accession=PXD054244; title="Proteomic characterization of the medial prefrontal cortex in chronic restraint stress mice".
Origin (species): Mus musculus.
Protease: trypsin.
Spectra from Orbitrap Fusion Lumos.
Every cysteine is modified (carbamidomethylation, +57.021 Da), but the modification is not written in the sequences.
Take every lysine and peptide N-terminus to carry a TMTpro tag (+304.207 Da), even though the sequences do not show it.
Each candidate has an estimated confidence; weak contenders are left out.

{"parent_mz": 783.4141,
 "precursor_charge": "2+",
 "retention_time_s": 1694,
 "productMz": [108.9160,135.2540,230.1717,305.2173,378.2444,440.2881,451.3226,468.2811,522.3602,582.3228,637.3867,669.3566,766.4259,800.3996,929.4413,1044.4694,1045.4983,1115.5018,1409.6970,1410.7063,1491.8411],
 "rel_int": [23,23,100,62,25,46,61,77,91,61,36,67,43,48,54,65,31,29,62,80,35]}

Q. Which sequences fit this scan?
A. YNSMEDAK
Reliability: very strong, 99%

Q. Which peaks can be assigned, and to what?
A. 451.3226 [y1]; 522.3602 [y2]; 637.3867 [y3]; 766.4259 [y4]; 468.2811 [b1]; 582.3228 [b2]; 669.3566 [b3]; 800.3996 [b4]; 929.4413 [b5]; 1044.4694 [b6]; 1115.5018 [b7]; 440.2881 [a1]; 305.2173 [intact tag]

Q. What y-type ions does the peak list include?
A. y1, y2, y3 and y4.